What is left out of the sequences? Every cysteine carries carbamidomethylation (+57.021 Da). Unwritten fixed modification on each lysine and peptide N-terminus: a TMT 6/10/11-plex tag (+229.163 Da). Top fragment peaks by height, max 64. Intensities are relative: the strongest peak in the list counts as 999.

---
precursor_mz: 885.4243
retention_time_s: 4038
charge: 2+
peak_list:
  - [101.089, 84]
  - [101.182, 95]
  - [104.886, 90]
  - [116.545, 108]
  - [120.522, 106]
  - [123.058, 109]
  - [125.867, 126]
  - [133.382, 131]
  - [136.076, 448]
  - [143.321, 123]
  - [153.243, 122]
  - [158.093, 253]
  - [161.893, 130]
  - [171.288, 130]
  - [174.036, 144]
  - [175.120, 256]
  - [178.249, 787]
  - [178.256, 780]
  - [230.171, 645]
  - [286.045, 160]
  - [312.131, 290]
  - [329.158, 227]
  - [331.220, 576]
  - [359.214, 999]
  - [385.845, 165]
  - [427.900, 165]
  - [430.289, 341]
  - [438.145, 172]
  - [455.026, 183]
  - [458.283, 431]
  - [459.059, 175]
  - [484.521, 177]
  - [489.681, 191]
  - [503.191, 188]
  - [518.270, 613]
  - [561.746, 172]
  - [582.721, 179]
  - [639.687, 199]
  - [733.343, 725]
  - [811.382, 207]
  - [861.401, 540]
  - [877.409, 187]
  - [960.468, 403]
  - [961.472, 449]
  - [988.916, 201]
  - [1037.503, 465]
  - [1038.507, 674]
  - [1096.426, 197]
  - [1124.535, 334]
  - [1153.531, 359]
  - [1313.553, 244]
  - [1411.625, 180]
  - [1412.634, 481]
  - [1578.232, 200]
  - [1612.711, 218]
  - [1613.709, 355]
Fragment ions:
175.120 y1 +R
518.270 y5
1037.503 y9
1411.625 y12 +VCD
359.214 b1 +E
458.283 b2 +V
733.343 b4 +CD
861.401 b5 +Q
960.468 b6 +V
158.093 y1-NH3
329.158 y3-NH3
331.220 a1
430.289 a2
503.191 int(VCDQ)
136.076 immonium Y
230.171 whole tag
961.472 b6 isotope
Possible identities:
1. EVCDQVYEATNGR (confidence 99%)
Modified residues: only the fixed ones; Formula: C70[13C]4H117N20[15N]O27S; Mass error: +4.9 ppm; Matched intensity: 46%; Cleavages seen: 7 of 12; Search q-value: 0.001; Protein match: TRAP dicarboxylate transporter-DctP subunit (Dhaf_1241, B8G183); Position in protein: 63-75; Measured neutral mass: 1768.834 Da

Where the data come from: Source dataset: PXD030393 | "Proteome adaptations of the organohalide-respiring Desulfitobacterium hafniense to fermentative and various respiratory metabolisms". The sample analysed here came from Desulfitobacterium hafniense DCB-2. Experimental condition: strain: DCB-2; material: cells; extract: OFF-Gel peptide fraction; fraction: 01. enzyme=trypsin. Run on Orbitrap Fusion Lumos, fragmented with HCD.